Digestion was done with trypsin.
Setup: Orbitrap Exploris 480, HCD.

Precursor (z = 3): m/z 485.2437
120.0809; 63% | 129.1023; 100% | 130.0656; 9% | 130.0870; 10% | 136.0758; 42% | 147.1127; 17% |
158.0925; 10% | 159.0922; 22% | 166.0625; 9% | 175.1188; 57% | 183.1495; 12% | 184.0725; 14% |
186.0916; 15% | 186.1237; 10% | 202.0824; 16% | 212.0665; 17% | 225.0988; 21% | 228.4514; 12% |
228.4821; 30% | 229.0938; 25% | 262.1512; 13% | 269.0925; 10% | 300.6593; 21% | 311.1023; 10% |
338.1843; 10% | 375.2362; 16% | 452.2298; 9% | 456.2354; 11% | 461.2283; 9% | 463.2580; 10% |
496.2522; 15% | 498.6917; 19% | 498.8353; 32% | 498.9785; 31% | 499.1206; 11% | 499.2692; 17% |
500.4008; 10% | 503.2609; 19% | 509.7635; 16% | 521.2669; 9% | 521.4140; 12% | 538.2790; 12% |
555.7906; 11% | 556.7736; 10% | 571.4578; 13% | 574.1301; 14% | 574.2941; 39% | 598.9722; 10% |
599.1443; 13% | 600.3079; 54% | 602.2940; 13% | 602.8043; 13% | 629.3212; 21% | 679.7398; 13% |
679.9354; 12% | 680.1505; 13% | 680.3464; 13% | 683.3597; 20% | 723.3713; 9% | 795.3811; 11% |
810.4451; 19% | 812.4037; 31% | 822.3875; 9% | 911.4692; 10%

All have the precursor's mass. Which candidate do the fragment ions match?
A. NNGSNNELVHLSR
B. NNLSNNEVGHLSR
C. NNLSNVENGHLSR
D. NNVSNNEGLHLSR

C (NNLSNVENGHLSR). Matched b and y ions: 4 for A, 7 for B, 9 for C and 4 for D.

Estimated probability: 99%
Marked peaks: 175.1188 (y1); 262.1512 (y2); 375.2362 (y3); 683.3597 (y6); 812.4037 (y7); 911.4692 (y8); 456.2354 (y8^2+); 556.7736 (y10^2+); 229.0938 (b2); 158.0925 (y1-NH3); 795.3811 (y7-NH3); 212.0665 (b2-NH3)